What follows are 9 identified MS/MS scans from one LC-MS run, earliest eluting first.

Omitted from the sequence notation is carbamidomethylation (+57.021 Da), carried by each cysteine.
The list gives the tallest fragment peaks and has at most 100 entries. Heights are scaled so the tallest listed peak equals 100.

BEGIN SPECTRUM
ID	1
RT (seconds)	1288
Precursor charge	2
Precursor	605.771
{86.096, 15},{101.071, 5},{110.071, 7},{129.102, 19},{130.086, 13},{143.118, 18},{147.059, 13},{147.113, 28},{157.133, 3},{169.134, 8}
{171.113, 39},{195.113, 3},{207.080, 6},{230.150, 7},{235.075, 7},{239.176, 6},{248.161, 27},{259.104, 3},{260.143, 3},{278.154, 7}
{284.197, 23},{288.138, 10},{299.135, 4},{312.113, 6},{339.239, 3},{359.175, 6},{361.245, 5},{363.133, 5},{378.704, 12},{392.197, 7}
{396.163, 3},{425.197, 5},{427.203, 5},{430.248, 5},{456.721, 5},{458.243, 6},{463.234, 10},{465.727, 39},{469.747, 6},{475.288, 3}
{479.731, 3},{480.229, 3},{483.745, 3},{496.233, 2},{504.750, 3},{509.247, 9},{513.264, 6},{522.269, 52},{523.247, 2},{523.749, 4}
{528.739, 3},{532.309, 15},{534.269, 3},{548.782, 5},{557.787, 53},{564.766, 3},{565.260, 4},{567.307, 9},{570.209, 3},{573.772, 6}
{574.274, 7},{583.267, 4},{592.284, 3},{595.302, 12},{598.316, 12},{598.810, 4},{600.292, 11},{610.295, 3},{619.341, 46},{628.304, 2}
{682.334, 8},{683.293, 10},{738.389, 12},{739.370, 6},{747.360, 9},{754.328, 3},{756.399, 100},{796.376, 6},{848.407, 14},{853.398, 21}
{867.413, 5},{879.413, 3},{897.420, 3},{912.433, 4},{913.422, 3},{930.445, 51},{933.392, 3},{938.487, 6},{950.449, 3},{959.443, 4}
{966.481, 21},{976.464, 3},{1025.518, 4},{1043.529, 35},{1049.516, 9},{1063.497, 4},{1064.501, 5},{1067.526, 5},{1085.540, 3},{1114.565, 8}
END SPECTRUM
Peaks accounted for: 147.11 y1 | 278.15 y2 | 392.20 y3 | 463.23 y4 | 600.29 y5 | 747.36 y6 | 848.41 y7 | 976.46 y8 | 1063.50 y9 | 235.08 b2 | 363.13 b3 | 933.39 b8 | 129.10 y1-H2O | 130.09 y1-NH3 | 260.14 y2-H2O | 583.27 y5-NH3 | 959.44 y8-NH3 | 479.73 y8-H2O 2+ | 480.23 y8-NH3 2+ | 523.25 y9-H2O 2+ | 299.14 b3-CH4SO | 207.08 a2 | 573.77 prec-CH4SO 2+ | 101.07 Imm-Q | 110.07 Imm-H | 574.27 prec-CH4SO 2+ iso1 | 1064.50 y9 iso1
Peptide matches:
* M[Oxidation]SQTFHANMK [90%]
Chemical formula: C50H79N15O16S2; Theoretical neutral mass: 1209.5271 Da; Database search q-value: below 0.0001; Order not shown by the fragments: none

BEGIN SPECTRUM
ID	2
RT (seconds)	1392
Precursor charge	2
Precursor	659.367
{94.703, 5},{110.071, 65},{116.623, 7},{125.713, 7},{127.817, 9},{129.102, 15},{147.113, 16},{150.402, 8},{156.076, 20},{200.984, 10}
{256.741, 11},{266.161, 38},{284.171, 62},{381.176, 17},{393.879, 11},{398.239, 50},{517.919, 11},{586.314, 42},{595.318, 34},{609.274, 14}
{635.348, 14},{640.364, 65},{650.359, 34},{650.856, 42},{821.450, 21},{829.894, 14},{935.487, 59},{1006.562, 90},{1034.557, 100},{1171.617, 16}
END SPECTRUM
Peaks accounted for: 147.11 y1 | 284.17 y2 | 635.35 b5 | 821.45 b7 | 935.49 b8 | 1034.56 b9 | 1171.62 b10 | 586.31 b10 2+ | 129.10 y1-H2O | 266.16 y2-H2O | 1006.56 a9 | 650.36 prec-H2O 2+ | 650.86 prec-NH3 2+ | 110.07 Imm-H
Peptide matches:
* RTYTISVNVHK [99%]
Chemical formula: C58H96N18O17; Theoretical neutral mass: 1316.7201 Da; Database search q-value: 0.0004; Order not shown by the fragments: R1-I5, S6-V7

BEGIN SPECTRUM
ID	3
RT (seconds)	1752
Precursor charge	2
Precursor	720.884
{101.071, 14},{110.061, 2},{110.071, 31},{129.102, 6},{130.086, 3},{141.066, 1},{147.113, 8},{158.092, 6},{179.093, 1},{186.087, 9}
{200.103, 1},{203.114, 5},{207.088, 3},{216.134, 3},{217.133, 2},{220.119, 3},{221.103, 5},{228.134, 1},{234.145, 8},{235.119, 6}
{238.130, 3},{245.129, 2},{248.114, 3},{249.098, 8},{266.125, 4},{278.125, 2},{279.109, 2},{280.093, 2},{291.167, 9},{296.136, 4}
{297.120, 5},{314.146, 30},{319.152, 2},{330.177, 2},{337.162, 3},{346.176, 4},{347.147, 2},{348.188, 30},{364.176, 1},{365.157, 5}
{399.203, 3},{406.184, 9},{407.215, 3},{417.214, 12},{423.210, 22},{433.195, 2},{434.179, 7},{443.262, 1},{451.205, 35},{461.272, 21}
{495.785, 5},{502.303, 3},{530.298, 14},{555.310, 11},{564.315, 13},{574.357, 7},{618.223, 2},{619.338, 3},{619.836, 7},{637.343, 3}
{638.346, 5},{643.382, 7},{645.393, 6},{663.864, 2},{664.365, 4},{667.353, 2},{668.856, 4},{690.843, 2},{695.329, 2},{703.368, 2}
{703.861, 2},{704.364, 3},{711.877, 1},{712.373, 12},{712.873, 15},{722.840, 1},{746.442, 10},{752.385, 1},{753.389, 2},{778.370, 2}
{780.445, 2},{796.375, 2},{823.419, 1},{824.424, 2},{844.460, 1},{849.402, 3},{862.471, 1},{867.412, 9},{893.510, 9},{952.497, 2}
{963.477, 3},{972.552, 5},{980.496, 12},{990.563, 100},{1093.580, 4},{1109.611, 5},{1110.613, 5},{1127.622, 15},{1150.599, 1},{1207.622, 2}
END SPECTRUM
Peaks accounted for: 147.11 y1 | 234.15 y2 | 291.17 y3 | 348.19 y4 | 461.27 y5 | 574.36 y6 | 645.39 y7 | 746.44 y8 | 893.51 y9 | 990.56 y10 | 495.79 y10 2+ | 1127.62 y11 | 564.32 y11 2+ | 663.86 y13 2+ | 186.09 b2 | 314.15 b3 | 451.21 b4 | 695.33 b6 | 796.38 b7 | 867.41 b8 | 980.50 b9 | 1093.58 b10 | 1150.60 b11 | 1207.62 b12 | 129.10 y1-H2O | 130.09 y1-NH3 | 216.13 y2-H2O | 330.18 y4-H2O | 443.26 y5-H2O | 972.55 y10-H2O | 1109.61 y11-H2O | 555.31 y11-H2O 2+ | 619.34 y12-H2O 2+ | 619.84 y12-NH3 2+ | 296.14 b3-H2O | 297.12 b3-NH3 | 433.20 b4-H2O | 434.18 b4-NH3 | 778.37 b7-H2O | 849.40 b8-H2O | 963.48 b9-NH3 | 158.09 a2 | 423.21 a4 | 952.50 a9 | 711.88 prec-H2O 2+ | 712.37 prec-NH3 2+ | 200.10 int. AQ | 217.13 int. PF-CO | 228.13 int. IGG | 235.12 int. HP | 238.13 int. QH-CO | 245.13 int. PF | 266.13 int. QH | 337.16 int. AQH | 346.18 int. PFT | 417.21 int. PFTA | 530.30 int. PFTAI | 643.38 int. PFTAII | 101.07 Imm-Q | 110.07 Imm-H | 712.87 prec-NH3 2+ iso1 | 1110.61 y11-H2O iso1
Peptide matches:
* NAQHPFTAIIGGSK [99%]
Chemical formula: C64H101N19O19; Theoretical neutral mass: 1439.7521 Da; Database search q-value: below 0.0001; Order not shown by the fragments: none

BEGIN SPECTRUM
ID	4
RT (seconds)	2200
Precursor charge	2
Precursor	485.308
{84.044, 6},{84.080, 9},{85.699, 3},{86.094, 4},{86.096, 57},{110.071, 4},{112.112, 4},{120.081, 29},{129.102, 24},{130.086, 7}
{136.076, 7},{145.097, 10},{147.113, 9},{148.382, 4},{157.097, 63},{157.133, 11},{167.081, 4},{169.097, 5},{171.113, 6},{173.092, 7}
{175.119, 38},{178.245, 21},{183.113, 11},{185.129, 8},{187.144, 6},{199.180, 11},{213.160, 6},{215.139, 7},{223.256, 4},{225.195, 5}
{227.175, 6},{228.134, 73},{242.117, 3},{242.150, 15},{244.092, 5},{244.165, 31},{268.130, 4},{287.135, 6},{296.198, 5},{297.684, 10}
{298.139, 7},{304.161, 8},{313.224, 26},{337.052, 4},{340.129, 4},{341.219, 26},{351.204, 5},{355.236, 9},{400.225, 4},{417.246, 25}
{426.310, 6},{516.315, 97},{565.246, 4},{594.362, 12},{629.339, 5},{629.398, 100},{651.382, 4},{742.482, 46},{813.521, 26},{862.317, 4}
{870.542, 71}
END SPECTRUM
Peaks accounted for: 175.12 y1 | 304.16 y2 | 417.25 y3 | 516.32 y4 | 629.40 y5 | 742.48 y6 | 813.52 y7 | 870.54 y8 | 157.10 b2 | 228.13 b3 | 341.22 b4 | 287.14 y2-NH3 | 129.10 a2 | 313.22 a4 | 157.13 int. AL-CO | 185.13 int. AL | 199.18 int. LI-CO | 213.16 int. IV | 227.18 int. LI | 242.15 int. GAL | 355.24 int. GALI | 84.04 Imm-E-H2O | 86.10 Imm-L/I
Peptide matches:
* VGALIVIER [99%]
Chemical formula: C44H80N12O12; Theoretical neutral mass: 968.6019 Da; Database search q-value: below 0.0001; Order not shown by the fragments: none

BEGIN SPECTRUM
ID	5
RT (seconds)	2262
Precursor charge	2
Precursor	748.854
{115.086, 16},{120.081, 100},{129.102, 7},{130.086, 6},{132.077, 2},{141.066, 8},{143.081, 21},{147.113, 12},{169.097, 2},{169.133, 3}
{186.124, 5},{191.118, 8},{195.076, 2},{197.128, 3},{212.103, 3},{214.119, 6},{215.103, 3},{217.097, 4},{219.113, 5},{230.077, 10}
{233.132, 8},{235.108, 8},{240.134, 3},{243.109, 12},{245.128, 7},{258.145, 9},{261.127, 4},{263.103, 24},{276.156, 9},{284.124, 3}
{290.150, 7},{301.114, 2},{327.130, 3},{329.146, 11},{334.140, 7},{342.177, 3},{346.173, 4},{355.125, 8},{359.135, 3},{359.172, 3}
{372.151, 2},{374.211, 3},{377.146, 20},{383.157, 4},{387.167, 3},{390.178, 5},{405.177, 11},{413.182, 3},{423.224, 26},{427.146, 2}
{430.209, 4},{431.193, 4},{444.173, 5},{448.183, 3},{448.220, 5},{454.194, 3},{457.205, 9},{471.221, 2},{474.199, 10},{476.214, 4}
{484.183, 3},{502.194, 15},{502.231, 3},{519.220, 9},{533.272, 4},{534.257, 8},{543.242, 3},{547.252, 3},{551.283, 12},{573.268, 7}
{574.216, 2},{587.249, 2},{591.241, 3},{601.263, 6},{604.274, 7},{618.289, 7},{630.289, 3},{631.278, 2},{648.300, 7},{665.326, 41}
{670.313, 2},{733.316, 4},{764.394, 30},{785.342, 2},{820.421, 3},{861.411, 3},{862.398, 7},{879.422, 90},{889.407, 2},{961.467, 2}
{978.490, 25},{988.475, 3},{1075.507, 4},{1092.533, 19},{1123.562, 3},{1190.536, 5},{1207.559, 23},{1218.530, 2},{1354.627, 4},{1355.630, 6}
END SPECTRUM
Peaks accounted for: 147.11 y1 | 276.16 y2 | 423.22 y3 | 551.28 y4 | 665.33 y5 | 764.39 y6 | 879.42 y7 | 978.49 y8 | 1092.53 y9 | 1207.56 y10 | 1354.63 y11 | 143.08 b2 | 290.15 b3 | 405.18 b4 | 519.22 b5 | 618.29 b6 | 733.32 b7 | 129.10 y1-H2O | 130.09 y1-NH3 | 258.15 y2-H2O | 533.27 y4-H2O | 534.26 y4-NH3 | 648.30 y5-NH3 | 861.41 y7-H2O | 862.40 y7-NH3 | 961.47 y8-NH3 | 1075.51 y9-NH3 | 1190.54 y10-NH3 | 387.17 b4-H2O | 502.19 b5-NH3 | 601.26 b6-NH3 | 115.09 a2 | 186.12 int. NV-CO | 191.12 int. AF-CO | 214.12 int. NV | 215.10 int. VD | 219.11 int. AF | 230.08 int. DN | 235.11 int. FD-CO | 243.11 int. NQ | 263.10 int. FD | 329.15 int. DNV | 334.14 int. AFD | 342.18 int. VNQ | 377.15 int. FDN | 390.18 int. NQF | 444.17 int. DNVD | 448.18 int. AFDN | 457.21 int. DVNQ | 476.21 int. FDNV | 120.08 Imm-F | 1355.63 y11 iso1
Peptide matches:
* AAFDNVDVNQFEK [99%]
Chemical formula: C66H97N17O23; Theoretical neutral mass: 1495.6943 Da; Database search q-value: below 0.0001; Order not shown by the fragments: none

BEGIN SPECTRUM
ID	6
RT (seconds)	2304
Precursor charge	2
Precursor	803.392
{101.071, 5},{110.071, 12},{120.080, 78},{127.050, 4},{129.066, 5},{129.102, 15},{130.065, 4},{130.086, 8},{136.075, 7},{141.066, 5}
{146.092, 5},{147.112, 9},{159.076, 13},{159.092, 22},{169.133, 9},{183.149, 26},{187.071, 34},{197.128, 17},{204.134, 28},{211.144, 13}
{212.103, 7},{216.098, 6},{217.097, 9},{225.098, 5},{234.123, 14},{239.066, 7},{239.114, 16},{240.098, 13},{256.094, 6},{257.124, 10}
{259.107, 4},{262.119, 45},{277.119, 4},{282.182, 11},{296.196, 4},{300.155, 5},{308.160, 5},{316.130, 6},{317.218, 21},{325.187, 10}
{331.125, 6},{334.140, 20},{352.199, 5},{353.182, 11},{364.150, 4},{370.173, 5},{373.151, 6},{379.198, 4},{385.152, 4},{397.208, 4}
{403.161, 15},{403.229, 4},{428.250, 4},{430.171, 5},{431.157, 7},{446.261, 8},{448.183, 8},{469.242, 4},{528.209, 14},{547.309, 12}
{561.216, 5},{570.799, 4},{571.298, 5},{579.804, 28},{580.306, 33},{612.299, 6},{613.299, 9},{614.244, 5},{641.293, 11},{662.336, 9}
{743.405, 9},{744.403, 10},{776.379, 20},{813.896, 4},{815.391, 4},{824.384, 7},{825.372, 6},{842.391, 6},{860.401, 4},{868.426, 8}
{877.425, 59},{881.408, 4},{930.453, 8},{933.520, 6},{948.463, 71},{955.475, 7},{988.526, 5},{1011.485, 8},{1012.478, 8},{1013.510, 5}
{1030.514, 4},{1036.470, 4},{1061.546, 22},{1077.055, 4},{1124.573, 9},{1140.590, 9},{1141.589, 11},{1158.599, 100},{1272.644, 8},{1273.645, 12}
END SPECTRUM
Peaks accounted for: 147.11 y1 | 204.13 y2 | 317.22 y3 | 446.26 y4 | 547.31 y5 | 662.34 y6 | 776.38 y7 | 877.43 y8 | 948.46 y9 | 1061.55 y10 | 1158.60 y11 | 579.80 y11 2+ | 1272.64 y12 | 187.07 b2 | 334.14 b3 | 448.18 b4 | 129.10 y1-H2O | 130.09 y1-NH3 | 428.25 y4-H2O | 860.40 y8-NH3 | 930.45 y9-H2O | 1140.59 y11-H2O | 570.80 y11-H2O 2+ | 316.13 b3-H2O | 430.17 b4-H2O | 431.16 b4-NH3 | 528.21 b5-NH3 | 641.29 b6-NH3 | 159.08 a2 | 183.15 int. PL-CO | 211.14 int. PL | 212.10 int. NP | 216.10 int. TN | 234.12 int. FN-CO | 259.11 int. EF-H2O | 262.12 int. FN | 277.12 int. EF | 282.18 int. PLA | 300.16 int. ELG | 325.19 int. NPL | 331.13 int. TND | 612.30 int. PLATND | 120.08 Imm-F | 580.31 y11 2+ iso1 | 1141.59 y11-H2O iso1 | 1273.65 y12 iso1
Peptide matches:
* GEFNPLATNDTELGK [99%]
Chemical formula: C69H108N18O26; Theoretical neutral mass: 1604.7682 Da; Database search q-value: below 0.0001; Order not shown by the fragments: G1-E2

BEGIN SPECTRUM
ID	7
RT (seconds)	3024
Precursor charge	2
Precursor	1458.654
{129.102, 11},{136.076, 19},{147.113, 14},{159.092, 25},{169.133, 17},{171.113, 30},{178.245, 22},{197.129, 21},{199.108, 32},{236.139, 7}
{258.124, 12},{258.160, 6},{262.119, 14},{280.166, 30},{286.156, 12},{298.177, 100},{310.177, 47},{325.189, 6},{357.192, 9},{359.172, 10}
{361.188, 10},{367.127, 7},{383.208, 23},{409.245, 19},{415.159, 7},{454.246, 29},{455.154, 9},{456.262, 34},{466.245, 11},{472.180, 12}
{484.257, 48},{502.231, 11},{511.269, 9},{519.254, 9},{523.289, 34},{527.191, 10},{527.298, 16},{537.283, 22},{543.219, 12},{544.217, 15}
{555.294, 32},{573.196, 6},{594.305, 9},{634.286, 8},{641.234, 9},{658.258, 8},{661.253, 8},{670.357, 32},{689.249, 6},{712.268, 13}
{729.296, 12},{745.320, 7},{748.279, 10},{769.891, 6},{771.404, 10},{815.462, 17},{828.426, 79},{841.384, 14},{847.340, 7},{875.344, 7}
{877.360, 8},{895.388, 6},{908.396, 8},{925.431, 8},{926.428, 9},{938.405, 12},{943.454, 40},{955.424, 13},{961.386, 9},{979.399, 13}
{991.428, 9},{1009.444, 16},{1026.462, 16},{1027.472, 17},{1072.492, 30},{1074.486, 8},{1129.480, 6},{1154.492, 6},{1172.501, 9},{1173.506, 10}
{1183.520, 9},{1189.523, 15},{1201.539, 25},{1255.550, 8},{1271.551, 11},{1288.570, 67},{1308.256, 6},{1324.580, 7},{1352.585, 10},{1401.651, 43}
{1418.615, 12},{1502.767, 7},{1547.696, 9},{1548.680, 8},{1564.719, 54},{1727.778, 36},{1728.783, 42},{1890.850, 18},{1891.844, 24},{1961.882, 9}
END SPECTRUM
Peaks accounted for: 147.11 y1 | 310.18 y2 | 409.25 y3 | 523.29 y4 | 670.36 y5 | 771.40 y6 | 828.43 y7 | 943.45 y8 | 1072.49 y9 | 1201.54 y10 | 1288.57 y11 | 1401.65 y12 | 1564.72 y13 | 1727.78 y14 | 1890.85 y15 | 1961.88 y16 | 199.11 b2 | 298.18 b3 | 484.26 b4 | 555.29 b5 | 841.38 b8 | 955.42 b9 | 1026.46 b10 | 1189.52 b11 | 1352.59 b12 | 129.10 y1-H2O | 926.43 y8-NH3 | 1183.52 y10-H2O | 1271.55 y11-NH3 | 1547.70 y13-NH3 | 280.17 b3-H2O | 466.25 b4-H2O | 537.28 b5-H2O | 594.31 b6-H2O | 938.41 b9-NH3 | 1009.44 b10-NH3 | 1172.50 b11-NH3 | 171.11 a2 | 456.26 a4 | 527.30 a5 | 169.13 int. PV-CO | 197.13 int. PV | 258.12 int. WA | 258.16 int. VW-CO | 262.12 int. FN | 286.16 int. VW | 357.19 int. VWA | 361.19 int. FNV | 383.21 int. PVW | 415.16 int. NDNA | 454.25 int. PVWA | 511.27 int. PVWAG | 136.08 Imm-Y | 159.09 Imm-W | 1027.47 b10 iso1 | 1173.51 b11-NH3 iso1 | 1728.78 y14 iso1 | 1891.84 y15 iso1
Peptide matches:
* TPVWAGNDNAYYYLSEEDGTFNVYK [99%]
Chemical formula: C134H182N30O44; Theoretical neutral mass: 2915.2926 Da; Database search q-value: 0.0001; Order not shown by the fragments: T1-P2, G6-D8

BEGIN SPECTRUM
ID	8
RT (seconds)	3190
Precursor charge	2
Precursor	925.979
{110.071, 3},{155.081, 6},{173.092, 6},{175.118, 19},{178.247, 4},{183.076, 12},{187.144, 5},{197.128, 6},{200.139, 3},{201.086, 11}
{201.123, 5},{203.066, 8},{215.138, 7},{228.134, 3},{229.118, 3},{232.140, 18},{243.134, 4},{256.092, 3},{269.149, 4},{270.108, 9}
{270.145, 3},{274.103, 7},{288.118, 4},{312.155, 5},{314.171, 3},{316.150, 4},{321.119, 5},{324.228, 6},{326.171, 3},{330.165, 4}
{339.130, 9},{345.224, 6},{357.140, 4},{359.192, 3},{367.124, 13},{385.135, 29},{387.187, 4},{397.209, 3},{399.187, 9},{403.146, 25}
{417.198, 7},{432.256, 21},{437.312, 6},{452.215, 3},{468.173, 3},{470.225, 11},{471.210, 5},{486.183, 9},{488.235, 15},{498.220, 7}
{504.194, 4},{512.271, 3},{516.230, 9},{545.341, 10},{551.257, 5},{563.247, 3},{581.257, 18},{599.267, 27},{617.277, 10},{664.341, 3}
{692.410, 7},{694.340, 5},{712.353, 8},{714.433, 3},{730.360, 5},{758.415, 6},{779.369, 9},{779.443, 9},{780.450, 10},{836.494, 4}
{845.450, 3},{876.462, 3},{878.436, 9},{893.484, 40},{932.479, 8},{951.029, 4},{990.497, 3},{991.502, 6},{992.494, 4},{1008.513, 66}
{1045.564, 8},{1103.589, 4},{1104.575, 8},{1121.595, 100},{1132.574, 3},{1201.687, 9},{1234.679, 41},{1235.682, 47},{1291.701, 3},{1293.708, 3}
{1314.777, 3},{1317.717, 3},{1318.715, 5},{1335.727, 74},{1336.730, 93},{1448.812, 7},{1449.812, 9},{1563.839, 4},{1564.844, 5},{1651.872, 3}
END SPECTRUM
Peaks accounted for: 175.12 y1 | 232.14 y2 | 345.22 y3 | 432.26 y4 | 545.34 y5 | 692.41 y6 | 779.44 y7 | 893.48 y8 | 1008.51 y9 | 1121.60 y10 | 1234.68 y11 | 1335.73 y12 | 1448.81 y13 | 1563.84 y14 | 201.09 b2 | 288.12 b3 | 403.15 b4 | 516.23 b5 | 617.28 b6 | 730.36 b7 | 876.46 y8-NH3 | 990.50 y9-H2O | 1103.59 y10-H2O | 1104.58 y10-NH3 | 1317.72 y12-H2O | 183.08 b2-H2O | 270.11 b3-H2O | 385.14 b4-H2O | 498.22 b5-H2O | 599.27 b6-H2O | 712.35 b7-H2O | 173.09 a2 | 488.24 a5 | 187.14 int. IT-CO | 197.13 int. IT-H2O | 201.12 int. LS | 203.07 int. SD | 215.14 int. IT | 229.12 int. DI | 256.09 int. ASD-H2O | 274.10 int. ASD | 312.16 int. DIT-H2O | 316.15 int. SDI | 330.17 int. DIT | 387.19 int. ASDI | 417.20 int. SDIT | 1235.68 y11 iso1 | 1318.72 y12-H2O iso1 | 1336.73 y12 iso1 | 1449.81 y13 iso1 | 1564.84 y14 iso1
Peptide matches:
* EASDITIIDNSFLSIGR [99%]
Chemical formula: C80H131N21O29; Theoretical neutral mass: 1849.9422 Da; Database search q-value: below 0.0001; Order not shown by the fragments: E1-A2

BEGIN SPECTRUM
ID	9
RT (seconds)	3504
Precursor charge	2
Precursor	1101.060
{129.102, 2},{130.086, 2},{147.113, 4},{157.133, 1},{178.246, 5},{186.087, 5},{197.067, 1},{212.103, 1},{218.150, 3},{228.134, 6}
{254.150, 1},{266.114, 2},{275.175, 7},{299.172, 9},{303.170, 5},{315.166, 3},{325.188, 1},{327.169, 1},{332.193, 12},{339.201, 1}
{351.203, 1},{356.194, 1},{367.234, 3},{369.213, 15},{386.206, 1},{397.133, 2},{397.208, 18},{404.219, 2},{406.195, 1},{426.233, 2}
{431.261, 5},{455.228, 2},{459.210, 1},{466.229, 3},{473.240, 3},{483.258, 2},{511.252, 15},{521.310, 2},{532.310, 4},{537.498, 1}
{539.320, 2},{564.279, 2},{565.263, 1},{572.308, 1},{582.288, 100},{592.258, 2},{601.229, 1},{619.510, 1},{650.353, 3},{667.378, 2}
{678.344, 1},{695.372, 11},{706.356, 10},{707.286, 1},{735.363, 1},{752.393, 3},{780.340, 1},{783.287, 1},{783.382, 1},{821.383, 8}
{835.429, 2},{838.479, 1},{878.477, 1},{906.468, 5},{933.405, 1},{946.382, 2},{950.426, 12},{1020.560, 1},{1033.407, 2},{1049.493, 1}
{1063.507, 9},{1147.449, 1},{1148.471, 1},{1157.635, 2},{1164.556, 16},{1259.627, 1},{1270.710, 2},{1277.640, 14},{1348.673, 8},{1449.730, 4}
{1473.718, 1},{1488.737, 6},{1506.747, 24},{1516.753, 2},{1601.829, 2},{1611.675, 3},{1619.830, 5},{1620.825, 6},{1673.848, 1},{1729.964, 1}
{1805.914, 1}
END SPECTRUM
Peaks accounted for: 147.11 y1 | 218.15 y2 | 332.19 y3 | 706.36 y6 | 821.38 y7 | 950.43 y8 | 1063.51 y9 | 1164.56 y10 | 1277.64 y11 | 1348.67 y12 | 1449.73 y13 | 1506.75 y14 | 1619.83 y15 | 397.21 b4 | 511.25 b5 | 582.29 b6 | 695.37 b7 | 752.39 b8 | 129.10 y1-H2O | 130.09 y1-NH3 | 315.17 y3-NH3 | 933.41 y8-NH3 | 1259.63 y11-H2O | 1488.74 y14-H2O | 1601.83 y15-H2O | 1673.85 y16-NH3 | 266.11 b3-H2O | 564.28 b6-H2O | 565.26 b6-NH3 | 678.34 b7-NH3 | 735.36 b8-NH3 | 835.43 b9-H2O | 906.47 b10-H2O | 369.21 a4 | 483.26 a5 | 667.38 a7 | 186.09 int. NA | 228.13 int. IN | 299.17 int. AIN | 356.19 int. NAIG | 459.21 int. TIED | 1620.83 y15 iso1
Peptide matches:
* [Gln->pyro-Glu]-QTAINAIGTALTIEDCTINAK [99%]
Chemical formula: C93H157N25O34S; Theoretical neutral mass: 2200.1045 Da; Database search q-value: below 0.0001; Order not shown by the fragments: Q1-I4, C16-I18

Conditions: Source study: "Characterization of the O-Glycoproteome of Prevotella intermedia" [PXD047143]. In terms of species, the sample is from Prevotella intermedia ATCC 25611 = DSM 20706. Recorded for this sample: strain: ATCC 25611. Proteins were digested with trypsin. Acquisition was done on Orbitrap Fusion Lumos.